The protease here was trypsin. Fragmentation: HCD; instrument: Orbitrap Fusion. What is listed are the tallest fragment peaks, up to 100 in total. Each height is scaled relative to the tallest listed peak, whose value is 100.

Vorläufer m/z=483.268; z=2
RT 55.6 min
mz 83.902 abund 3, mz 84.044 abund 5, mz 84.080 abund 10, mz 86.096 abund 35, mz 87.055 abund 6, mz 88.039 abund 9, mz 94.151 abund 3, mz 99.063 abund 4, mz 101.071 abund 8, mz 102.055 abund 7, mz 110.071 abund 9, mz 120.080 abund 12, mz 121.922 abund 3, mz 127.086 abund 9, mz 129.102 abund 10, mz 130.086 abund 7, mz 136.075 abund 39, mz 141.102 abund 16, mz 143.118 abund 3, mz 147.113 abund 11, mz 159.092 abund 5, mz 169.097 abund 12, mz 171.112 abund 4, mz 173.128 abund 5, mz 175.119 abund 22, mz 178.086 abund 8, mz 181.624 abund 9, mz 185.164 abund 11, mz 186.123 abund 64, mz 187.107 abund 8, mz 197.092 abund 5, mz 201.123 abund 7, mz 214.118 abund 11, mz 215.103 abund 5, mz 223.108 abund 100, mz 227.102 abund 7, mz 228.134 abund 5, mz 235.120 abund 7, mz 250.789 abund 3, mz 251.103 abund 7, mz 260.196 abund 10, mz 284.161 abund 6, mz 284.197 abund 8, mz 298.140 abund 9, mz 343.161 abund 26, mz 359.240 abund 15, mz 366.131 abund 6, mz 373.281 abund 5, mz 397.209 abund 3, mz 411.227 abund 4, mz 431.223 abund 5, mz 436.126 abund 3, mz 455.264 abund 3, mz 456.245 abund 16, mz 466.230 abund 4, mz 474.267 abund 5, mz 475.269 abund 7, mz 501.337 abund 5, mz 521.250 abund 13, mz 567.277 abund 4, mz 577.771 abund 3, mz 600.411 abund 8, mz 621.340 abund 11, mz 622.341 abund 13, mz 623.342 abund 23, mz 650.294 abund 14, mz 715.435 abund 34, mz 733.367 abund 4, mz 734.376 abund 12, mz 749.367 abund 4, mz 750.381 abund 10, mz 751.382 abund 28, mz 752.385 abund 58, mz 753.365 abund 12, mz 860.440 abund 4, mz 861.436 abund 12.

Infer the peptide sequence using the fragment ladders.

Charge 2+ and m/z 483.268 put the neutral mass of the precursor at 964.521 Da.

y series, reading in from the C-terminus, initial value water plus a proton (19.018):
y1 147.113: +128.095 = K
y2 260.196: +113.083 = L/I
y3 373.281: +113.085 = L/I
y4 501.337: +128.056 = Q
y5 600.411: +99.074 = V
y6 715.435: +115.024 = D
Gap from the last y ion to MH+: 250.09 = a gap that may be C + F, or S + Y (this step gives no order)

Stepping through the b ions from the N-terminus, beginning from a proton (1.007):
b2 251.103: +250.096 = a gap that may be C + F, or S + Y (this step gives no order)
b3 366.131: +115.028 = D

Together the steps give (250.096 Da)DVQLLK, with each open stretch written as its mass. L stands for leucine or isoleucine, which have the same mass.

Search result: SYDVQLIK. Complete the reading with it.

SY accounts for the 250.096 gap (calc. 250.095).
The whole peptide comes to 964.523 Da, against 964.521 measured.

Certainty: 0.99
Peaks accounted for:
- Q-NH3 immonium, 84.044
- K-NH3 immonium, 84.080
- L/I immonium, 86.096
- D immonium, 88.039
- Q immonium, 101.071
- y1-H2O, 129.102
- y1-NH3, 130.086
- Y immonium, 136.075
- y1, 147.113
- a2, 223.108
- b2, 251.103
- y2, 260.196
- internal DVQ, 343.161
- b3, 366.131
- y3, 373.281
- internal DVQL, 456.245
- prec-H2O++, 474.267
- y4, 501.337
- y5, 600.411
- y6, 715.435